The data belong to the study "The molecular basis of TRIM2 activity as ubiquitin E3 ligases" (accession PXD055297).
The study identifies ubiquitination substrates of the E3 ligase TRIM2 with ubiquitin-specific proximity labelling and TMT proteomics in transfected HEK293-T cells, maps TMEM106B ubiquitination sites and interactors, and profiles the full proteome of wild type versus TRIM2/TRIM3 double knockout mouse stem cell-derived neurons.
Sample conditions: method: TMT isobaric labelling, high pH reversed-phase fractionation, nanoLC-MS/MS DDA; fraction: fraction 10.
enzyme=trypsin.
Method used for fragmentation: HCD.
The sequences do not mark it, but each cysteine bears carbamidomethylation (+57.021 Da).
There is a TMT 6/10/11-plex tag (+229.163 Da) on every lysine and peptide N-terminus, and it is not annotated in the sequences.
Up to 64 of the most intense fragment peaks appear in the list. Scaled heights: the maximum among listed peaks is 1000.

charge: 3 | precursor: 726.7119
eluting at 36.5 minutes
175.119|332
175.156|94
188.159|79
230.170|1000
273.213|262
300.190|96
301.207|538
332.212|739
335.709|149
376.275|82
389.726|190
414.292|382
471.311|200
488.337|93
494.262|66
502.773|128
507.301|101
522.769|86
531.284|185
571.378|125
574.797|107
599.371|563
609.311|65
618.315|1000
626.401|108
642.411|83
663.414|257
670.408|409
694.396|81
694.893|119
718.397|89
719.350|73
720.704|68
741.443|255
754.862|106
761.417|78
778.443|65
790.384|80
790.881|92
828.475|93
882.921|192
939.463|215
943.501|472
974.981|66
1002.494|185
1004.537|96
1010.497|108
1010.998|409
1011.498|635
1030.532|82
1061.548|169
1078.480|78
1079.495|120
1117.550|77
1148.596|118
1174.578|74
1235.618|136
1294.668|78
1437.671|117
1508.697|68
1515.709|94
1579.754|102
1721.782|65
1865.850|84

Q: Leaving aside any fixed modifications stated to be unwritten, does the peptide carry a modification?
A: None to report.

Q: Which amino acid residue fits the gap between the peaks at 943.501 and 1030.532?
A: The step is 87.031; serine (S) has residue mass 87.032 and matches it.

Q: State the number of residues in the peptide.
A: 17 residues in total.

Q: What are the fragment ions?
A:
m/z 175.119: y(1)
m/z 663.414: y(3)
m/z 332.212: y(3)++
m/z 778.443: y(4)
m/z 389.726: y(4)++
m/z 1004.537: y(6)
m/z 502.773: y(6)++
m/z 1061.548: y(7)
m/z 531.284: y(7)++
m/z 1148.596: y(8)
m/z 574.797: y(8)++
m/z 1235.618: y(9)
m/z 618.315: y(9)++
m/z 1437.671: y(11)
m/z 719.350: y(11)++
m/z 1508.697: y(12)
m/z 754.862: y(12)++
m/z 1579.754: y(13)
m/z 790.384: y(13)++
m/z 882.921: y(15)++
m/z 939.463: y(16)++
m/z 301.207: b(1)
m/z 414.292: b(2)
m/z 471.311: b(3)
m/z 599.371: b(4)
m/z 670.408: b(5)
m/z 741.443: b(6)
m/z 828.475: b(7)
m/z 943.501: b(8)
m/z 1030.532: b(9)
m/z 1117.550: b(10)
m/z 1174.578: b(11)
m/z 1515.709: b(14)
m/z 1002.494: b(16)++
m/z 761.417: y(4)-NH3
m/z 494.262: y(6)-NH3++
m/z 522.769: y(7)-NH3++
m/z 609.311: y(9)-H2O++
m/z 273.213: a(1)
m/z 571.378: a(4)
m/z 642.411: a(5)
m/z 720.704: prec-H2O+++
m/z 230.170: tag ion
m/z 790.881: y(13)++ isotope

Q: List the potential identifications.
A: ALGQAASDSSGPEDMKR
P(correct): 99%

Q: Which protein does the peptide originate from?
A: BOS complex subunit NOMO1 (Nomo1, Q6GQT9, Mus musculus), residues 1188 to 1204.

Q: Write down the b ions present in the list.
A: b1, b2, b3, b4, b5, b6, b7, b8, b9, b10, b11, b14 and b16.

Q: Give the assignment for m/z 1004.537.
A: The signal at m/z 1004.537 is annotated y(6): the last 6 residues (PEDMKR), charge 1+.

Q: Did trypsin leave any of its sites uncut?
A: Cleavage was missed after K16, for a total of 1.